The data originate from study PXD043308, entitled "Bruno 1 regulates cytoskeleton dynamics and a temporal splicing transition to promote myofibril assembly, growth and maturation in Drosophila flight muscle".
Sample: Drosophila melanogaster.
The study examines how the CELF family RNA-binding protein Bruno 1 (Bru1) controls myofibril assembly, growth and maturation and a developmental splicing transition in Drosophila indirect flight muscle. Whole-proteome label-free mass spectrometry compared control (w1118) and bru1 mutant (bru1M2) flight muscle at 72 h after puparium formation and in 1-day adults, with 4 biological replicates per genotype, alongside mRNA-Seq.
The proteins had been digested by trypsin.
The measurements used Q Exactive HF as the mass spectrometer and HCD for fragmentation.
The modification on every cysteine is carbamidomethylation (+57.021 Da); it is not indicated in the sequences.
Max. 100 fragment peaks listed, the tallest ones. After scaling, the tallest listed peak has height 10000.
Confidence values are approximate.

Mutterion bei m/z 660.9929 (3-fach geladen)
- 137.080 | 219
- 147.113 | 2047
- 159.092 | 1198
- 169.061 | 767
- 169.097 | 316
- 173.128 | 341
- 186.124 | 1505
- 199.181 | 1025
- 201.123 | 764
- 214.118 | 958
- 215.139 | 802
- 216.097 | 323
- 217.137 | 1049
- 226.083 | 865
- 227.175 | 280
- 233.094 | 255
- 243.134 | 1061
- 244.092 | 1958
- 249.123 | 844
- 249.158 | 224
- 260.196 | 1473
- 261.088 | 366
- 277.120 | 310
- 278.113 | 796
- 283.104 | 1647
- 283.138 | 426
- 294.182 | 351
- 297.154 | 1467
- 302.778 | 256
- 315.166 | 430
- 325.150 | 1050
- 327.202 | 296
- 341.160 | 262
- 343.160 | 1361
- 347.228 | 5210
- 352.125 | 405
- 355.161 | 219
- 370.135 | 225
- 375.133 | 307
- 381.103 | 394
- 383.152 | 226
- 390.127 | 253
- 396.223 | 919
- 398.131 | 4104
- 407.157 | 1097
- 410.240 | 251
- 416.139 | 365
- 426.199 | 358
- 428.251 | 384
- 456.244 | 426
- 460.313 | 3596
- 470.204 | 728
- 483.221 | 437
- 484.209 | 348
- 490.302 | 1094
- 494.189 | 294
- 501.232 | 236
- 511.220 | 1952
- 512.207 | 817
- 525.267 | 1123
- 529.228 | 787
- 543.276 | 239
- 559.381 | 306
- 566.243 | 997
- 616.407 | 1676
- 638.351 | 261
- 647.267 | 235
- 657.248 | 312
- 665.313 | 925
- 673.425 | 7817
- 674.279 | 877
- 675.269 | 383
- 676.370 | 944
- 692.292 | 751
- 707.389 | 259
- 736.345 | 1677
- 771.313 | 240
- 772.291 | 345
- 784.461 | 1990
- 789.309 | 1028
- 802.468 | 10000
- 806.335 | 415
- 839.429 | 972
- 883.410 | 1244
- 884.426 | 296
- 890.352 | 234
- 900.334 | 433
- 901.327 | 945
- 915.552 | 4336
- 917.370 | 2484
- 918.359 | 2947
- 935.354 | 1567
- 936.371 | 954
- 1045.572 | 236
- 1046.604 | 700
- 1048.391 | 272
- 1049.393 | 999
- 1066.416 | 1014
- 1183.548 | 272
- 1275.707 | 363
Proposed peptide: EGNDLYNEMIEGGVISLK [very high]
Mods: none; Formula: C85H137N21O31S; Calculated monoisotopic mass: 1979.9510 Da; Mass error: +3.0 ppm; Cleavages seen: 14 of 17; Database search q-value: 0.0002; Order not fixed by the main ion series: E1-D4
Fragment matches: 147.113 is y(1), 260.196 is y(2), 347.228 is y(3), 460.313 is y(4), 559.381 is y(5), 616.407 is y(6), 673.425 is y(7), 802.468 is y(8), 915.552 is y(9), 1046.604 is y(10), 416.139 is b(4), 529.228 is b(5), 692.292 is b(6), 806.335 is b(7), 1066.416 is b(9), 784.461 is y(8)-18, 169.061 is b(2)-18, 283.104 is b(3)-18, 398.131 is b(4)-18, 511.220 is b(5)-18, 512.207 is b(5)-17, 674.279 is b(6)-18, 675.269 is b(6)-17, 789.309 is b(7)-17, 917.370 is b(8)-18, 918.359 is b(8)-17, 1048.391 is b(9)-18, 1049.393 is b(9)-17, 501.232 is a(5), 173.128 is internal IS-28, 201.123 is internal IS, 214.118 is internal GGV, 215.139 is internal IE-28, 216.097 is internal NE-28, 226.083 is internal NE-18, 243.134 is internal IE, 244.092 is internal NE, 278.113 is internal YN, 327.202 is internal GGVI, 343.160 is internal NDL, 375.133 is internal NEM, 407.157 is internal YNE